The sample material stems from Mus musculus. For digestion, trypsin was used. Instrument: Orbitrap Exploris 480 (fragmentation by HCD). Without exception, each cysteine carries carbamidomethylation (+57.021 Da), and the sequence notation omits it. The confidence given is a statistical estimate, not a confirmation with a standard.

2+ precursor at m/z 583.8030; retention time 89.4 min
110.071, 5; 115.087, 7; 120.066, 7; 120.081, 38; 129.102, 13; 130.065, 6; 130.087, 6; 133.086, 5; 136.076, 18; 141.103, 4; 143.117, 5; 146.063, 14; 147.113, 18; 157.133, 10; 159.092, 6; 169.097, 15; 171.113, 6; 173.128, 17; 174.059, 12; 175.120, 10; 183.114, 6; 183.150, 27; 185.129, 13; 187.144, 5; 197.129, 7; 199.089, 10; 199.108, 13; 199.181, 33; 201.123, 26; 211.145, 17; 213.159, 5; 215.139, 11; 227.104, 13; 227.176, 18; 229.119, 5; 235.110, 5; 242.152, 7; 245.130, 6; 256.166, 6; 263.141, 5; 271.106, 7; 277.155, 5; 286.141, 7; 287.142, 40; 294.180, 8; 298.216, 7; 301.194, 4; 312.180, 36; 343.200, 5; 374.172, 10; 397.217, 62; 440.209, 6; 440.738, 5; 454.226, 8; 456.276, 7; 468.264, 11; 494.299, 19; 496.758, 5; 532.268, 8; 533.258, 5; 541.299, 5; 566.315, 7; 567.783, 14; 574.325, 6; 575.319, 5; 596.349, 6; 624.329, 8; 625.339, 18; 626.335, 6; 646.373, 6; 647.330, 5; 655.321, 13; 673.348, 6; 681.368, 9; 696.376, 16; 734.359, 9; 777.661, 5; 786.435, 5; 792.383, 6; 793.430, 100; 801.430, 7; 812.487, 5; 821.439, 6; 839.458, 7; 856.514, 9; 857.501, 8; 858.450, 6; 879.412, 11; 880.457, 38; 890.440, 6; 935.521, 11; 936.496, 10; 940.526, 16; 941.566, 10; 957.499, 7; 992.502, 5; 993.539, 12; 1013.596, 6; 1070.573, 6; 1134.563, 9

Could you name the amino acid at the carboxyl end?
Lysine, i.e. K.

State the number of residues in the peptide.
Residues: 10.

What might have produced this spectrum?
[Acetyl]-MLSPAMSFLK
Assignment confidence: firm, 98%

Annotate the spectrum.
147.113: y1, 494.299: y4, 625.339: y5, 696.376: y6, 793.430: y7, 397.217: y7^2+, 880.457: y8, 440.738: y8^2+, 993.539: y9, 174.059: b1, 287.142: b2, 374.172: b3, 129.102: y1-H2O, 130.087: y1-NH3, 146.063: a1, 120.081: immonium F

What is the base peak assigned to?
m/z 793.430 corresponds to y7, i.e. the last 7 residues (PAMSFLK), charge 1+.

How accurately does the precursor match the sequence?
From the calculated m/z, 583.8010, an error of +3.3 ppm follows.

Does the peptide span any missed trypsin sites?
No site was missed.